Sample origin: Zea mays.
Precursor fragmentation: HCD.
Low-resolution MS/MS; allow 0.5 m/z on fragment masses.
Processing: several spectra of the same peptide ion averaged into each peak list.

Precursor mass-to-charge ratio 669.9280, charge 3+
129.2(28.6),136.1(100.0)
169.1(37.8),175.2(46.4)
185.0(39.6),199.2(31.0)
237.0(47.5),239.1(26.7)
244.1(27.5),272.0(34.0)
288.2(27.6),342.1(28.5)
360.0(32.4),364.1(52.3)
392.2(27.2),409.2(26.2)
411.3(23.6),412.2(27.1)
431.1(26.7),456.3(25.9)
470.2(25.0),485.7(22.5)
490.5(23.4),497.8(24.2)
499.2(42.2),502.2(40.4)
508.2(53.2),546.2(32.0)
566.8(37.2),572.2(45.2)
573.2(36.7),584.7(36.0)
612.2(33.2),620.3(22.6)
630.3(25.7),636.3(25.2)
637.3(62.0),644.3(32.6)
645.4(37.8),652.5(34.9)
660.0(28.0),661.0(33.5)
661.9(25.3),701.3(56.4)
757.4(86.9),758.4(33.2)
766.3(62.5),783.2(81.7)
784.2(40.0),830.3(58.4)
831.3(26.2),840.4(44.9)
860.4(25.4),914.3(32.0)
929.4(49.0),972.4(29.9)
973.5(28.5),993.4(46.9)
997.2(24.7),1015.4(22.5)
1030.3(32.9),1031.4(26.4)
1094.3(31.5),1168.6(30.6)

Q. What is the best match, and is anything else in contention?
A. {"HTDEENGMTYEEYM(+15.99)SR": 0.99}

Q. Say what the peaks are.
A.
immonium Y 136.1
y1 175.2
b2 239.1
y2-H2O 244.1
b7²⁺ or y3-NH3 392.2
y3 409.2
b9²⁺ 508.2
y4 572.2
b5 612.2
y5 701.3
b7 783.2
b7 M+1 784.2
y6 830.3
y6 M+1 831.3
b8 914.3
y7 993.4
b9 1015.4
y8 1094.3

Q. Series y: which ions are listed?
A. y1, y3, y4, y5, y6, y7 and y8.

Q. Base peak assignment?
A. Ion: immonium Y. m/z: 136.1. Corresponds to the immonium ion of tyrosine.

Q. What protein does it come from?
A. UDP-N-acetylmuramoyl-L-alanyl-D-glutamate--2,6-diaminopimelate ligase MurE homolog, chloroplastic (MURE, K7WCC7), residues 435 to 450.